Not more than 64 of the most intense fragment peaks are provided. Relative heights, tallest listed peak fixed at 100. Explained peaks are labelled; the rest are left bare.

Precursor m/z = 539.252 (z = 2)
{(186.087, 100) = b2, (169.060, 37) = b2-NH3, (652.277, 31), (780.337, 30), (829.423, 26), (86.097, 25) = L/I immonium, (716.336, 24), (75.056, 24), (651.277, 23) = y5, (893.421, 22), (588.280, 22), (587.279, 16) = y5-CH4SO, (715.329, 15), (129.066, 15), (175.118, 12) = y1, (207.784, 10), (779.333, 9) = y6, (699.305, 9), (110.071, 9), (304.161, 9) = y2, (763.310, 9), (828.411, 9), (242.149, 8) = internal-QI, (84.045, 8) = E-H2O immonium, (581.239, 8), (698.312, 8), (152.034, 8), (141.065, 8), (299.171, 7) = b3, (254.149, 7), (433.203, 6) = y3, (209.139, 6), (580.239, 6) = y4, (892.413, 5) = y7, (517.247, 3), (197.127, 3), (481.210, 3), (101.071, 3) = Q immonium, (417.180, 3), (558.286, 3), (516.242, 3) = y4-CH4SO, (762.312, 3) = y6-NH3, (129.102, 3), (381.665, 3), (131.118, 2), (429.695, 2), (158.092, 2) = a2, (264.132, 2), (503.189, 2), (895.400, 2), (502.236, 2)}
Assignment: GQIQAM[Oxidation]EER
Reliability: near certain
Formula: C42H72N14O17S; Share of listed intensity explained: 46%; Backbone bonds with an ion: 7 of 8; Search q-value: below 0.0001; Taxon: Amycolatopsis mediterranei; Observed mass: 1076.489 Da; Residues whose order the peaks leave open: G1-Q2

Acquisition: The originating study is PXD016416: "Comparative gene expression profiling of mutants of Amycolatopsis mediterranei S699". Taxon: Amycolatopsis mediterranei S699. Sample conditions: material: cells. The digesting enzyme was trypsin. MS used: Q Exactive.